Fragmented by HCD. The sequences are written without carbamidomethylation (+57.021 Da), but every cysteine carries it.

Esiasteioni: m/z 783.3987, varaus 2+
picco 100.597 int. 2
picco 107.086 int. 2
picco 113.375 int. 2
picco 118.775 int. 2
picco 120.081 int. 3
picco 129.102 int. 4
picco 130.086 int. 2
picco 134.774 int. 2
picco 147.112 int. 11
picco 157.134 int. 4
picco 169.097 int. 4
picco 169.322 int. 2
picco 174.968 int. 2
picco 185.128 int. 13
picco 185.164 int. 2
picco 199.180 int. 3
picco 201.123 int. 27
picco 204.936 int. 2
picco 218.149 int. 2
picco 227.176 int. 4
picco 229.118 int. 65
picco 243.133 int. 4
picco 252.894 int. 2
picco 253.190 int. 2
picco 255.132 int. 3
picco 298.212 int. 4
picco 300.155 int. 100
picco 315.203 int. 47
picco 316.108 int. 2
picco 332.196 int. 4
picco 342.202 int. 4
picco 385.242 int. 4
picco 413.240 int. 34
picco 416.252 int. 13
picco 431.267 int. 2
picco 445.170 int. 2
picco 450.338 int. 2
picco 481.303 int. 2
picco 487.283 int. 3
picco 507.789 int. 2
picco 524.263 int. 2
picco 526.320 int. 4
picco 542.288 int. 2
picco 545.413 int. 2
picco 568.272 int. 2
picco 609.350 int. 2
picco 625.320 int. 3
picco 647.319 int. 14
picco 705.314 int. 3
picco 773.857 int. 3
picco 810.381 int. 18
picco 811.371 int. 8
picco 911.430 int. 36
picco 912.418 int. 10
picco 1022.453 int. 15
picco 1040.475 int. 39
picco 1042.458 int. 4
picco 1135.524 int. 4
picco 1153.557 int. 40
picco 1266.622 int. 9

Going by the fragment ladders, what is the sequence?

For the precursor at m/z 783.3987 in charge state 2+, the neutral mass is 1564.783 Da.

From the C-terminus, the y series, with water plus one proton (19.018) as its origin:
y1 147.112: +128.094 = K
y2 218.149: +71.037 = A
y3 315.203: +97.054 = P
y4 416.252: +101.049 = T
y5 487.283: +71.031 = A
y6 647.319: +160.036 = C(+57.02)
y7 810.381: +163.062 = Y
y8 911.430: +101.049 = T
y9 1040.475: +129.045 = E
y10 1153.557: +113.082 = L/I
Final y -> MH+: 412.23 = residues not identified by this step

Start at 1.007 (a proton) and follow the b series from the N-terminus:
b2 229.118: +228.111 = tentatively D + L/I, or E + V, or M + P, order unknown
b3 300.155: +71.037 = A
b4 413.240: +113.085 = L/I
b5 526.320: +113.080 = L/I

Reading, N- to C-terminus: <gap 228.111>ALLETYCATPAK (unresolved stretches are given as masses). Any L could be I.

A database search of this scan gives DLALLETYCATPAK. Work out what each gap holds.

The gap of 228.111 is DL, calculated 228.111.
Its calculated mass is 1564.781 Da, and the precursor gives 1564.783.

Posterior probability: 0.99
Identified fragments: 129.102: y1-H2O | 130.086: y1-NH3 | 147.112: y1 | 157.134: internal LA-CO | 169.097: internal PA | 185.128: internal LA | 199.180: internal LL-CO | 201.123: a2 | 218.149: y2 | 227.176: internal LL | 229.118: b2 | 243.133: internal LE | 298.212: internal LAL | 300.155: b3 | 315.203: y3 | 385.242: a4 | 413.240: b4 | 416.252: y4 | 487.283: y5 | 526.320: b5 | 568.272: y10-H2O^2+ | 647.319: y6 | 810.381: y7 | 911.430: y8 | 1022.453: y9-H2O | 1040.475: y9 | 1153.557: y10